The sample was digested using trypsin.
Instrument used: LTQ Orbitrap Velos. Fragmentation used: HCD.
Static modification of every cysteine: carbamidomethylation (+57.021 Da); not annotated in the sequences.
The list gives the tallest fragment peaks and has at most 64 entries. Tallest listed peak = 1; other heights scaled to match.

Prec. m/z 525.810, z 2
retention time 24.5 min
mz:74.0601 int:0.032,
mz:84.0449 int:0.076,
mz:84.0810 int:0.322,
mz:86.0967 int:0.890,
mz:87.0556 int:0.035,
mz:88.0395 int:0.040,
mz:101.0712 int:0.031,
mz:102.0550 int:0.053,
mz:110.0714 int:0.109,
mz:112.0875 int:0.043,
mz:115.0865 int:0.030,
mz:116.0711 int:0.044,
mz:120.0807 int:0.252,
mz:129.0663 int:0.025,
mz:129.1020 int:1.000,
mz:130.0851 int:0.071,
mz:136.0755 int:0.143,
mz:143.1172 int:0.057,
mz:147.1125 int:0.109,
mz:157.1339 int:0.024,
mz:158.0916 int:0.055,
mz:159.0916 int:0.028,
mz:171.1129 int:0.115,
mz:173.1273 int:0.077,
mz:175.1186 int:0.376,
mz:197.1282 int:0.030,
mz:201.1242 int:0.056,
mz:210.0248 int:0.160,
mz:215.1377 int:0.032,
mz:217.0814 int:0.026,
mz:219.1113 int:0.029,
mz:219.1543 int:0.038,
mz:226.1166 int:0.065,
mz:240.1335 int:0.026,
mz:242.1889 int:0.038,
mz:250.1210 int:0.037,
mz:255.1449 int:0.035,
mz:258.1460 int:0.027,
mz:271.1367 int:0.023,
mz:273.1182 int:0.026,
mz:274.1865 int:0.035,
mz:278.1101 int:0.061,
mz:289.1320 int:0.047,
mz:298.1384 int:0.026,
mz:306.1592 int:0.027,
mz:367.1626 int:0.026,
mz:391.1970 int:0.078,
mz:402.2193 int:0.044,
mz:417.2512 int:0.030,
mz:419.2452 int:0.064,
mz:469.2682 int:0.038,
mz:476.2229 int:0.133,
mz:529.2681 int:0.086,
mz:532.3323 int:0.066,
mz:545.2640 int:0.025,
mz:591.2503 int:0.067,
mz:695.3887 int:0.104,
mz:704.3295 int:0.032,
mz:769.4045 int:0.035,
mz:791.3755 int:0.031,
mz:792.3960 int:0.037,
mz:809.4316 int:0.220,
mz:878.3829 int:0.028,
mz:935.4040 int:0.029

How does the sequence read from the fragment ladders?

The 2+ precursor at m/z 525.810 corresponds to a neutral mass of 1049.605 Da.

The y series is read from the C-terminus and starts from water plus a proton (19.018):
y1 175.1186: +156.1008 = R
y2 306.1592: +131.0406 = M
y3 419.2452: +113.0860 = L/I
y4 532.3323: +113.0871 = L/I
y5 695.3887: +163.0564 = Y
y6 809.4316: +114.0429 = N
Between the last y ion and the whole peptide (MH+): 241.18 = a gap that could be K + L/I

Combined: <241.18>NYLLMR. These steps give only the mass of each gap. L stands for leucine or isoleucine, which have the same mass.

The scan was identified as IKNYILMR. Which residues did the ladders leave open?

241.18 Da is IK, whose residues add up to 241.179.
Peptide mass: 1049.606 Da (calculated).

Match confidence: 99%
What each peak is: 175.1186 y1+, 306.1592 y2+, 419.2452 y3+, 532.3323 y4+, 695.3887 y5+, 809.4316 y6+, 469.2682 y7++, 242.1889 b2+, 158.0916 y1-NH3+, 289.1320 y2-NH3+, 402.2193 y3-NH3+, 792.3960 y6-NH3+, 391.1970 int NYI, 84.0810 Imm-K-NH3, 86.0967 Imm-L/I, 87.0556 Imm-N, 112.0875 Imm-R-NH3, 136.0755 Imm-Y